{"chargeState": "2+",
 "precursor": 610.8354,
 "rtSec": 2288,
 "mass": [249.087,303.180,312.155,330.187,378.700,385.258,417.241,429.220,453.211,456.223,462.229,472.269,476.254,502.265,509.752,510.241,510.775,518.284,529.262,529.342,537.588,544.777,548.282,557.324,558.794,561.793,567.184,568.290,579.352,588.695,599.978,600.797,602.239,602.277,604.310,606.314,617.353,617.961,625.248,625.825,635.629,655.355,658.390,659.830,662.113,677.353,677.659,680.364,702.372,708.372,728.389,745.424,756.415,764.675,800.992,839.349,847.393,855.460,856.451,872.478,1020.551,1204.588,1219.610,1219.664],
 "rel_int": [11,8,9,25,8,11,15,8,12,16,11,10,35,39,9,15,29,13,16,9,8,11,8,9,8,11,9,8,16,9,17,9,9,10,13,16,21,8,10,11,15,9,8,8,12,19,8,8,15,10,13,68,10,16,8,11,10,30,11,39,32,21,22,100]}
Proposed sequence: VTFQQVTLER
Confidence: 98%
Modifications: none | Precursor mass error: +0.1 ppm | Neutral mass: 1219.656 Da | Residues whose order the peaks leave open: V1-T2, F3-Q4, L8-R10
Explained peaks: 417.241 -> y3 | 518.284 -> y4 | 617.353 -> y5 | 745.424 -> y6 | 1020.551 -> y8 | 510.775 -> y8++ | 476.254 -> b4 | 604.310 -> b5 | 728.389 -> y6-NH3 | 855.460 -> y7-H2O | 856.451 -> y7-NH3 | 502.265 -> y8-NH3++ | 330.187 -> b3-H2O

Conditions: Organism(s): Bos taurus. Sample conditions: material: feces; setting: rewilded free-ranging herd, forest and coastal foraging; extract: microbial cell protein, in-gel tryptic digest. The proteins had been digested by trypsin. Instrument | timsTOF Pro.